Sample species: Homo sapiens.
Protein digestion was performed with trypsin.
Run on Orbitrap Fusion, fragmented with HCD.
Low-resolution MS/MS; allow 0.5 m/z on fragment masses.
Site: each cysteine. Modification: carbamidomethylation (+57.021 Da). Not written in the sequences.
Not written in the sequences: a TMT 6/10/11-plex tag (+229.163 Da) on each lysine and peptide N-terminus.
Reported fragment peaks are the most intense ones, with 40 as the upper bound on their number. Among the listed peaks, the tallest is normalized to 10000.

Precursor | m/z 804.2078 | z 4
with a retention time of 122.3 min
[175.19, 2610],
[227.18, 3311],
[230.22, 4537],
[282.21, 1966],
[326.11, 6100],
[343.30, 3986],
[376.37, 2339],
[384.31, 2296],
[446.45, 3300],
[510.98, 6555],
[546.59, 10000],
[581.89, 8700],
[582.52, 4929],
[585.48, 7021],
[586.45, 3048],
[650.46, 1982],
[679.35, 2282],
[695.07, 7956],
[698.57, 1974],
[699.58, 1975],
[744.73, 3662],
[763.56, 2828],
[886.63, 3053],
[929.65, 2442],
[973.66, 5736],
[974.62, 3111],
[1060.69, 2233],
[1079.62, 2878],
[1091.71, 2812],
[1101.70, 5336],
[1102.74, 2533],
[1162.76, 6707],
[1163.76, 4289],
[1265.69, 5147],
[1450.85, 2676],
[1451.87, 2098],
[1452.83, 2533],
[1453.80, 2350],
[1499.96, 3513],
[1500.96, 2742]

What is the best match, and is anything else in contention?
VLHALQEAAPEVVQPTTVQSSTIPSLLR
Match probability: 0.99

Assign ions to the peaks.
b8²⁺	546.59
b9²⁺	581.89
b11²⁺	695.07
y5	585.48
b9	1162.76
b7²⁺	510.98
b4²⁺	326.11
y9	973.66
y10	1101.70
b9+i	1163.76
b12²⁺	744.73
y14	1499.96
b6²⁺	446.45
y9+i	974.62
y8	886.63
y5+i	586.45
b5	763.56
b8	1091.71
y14+i	1500.96
y1	175.19
y10+i	1102.74
y3-NH3	384.31
b4	650.46
y6	698.57

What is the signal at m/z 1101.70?
The annotation at m/z 1101.70 is y10, which stands for the last 10 residues (QSSTIPSLLR), charge 1+.

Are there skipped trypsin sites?
Count: 0.

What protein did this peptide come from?
Probable ATP-dependent RNA helicase DDX28 (DDX28, Q9NUL7), residues 137 to 164.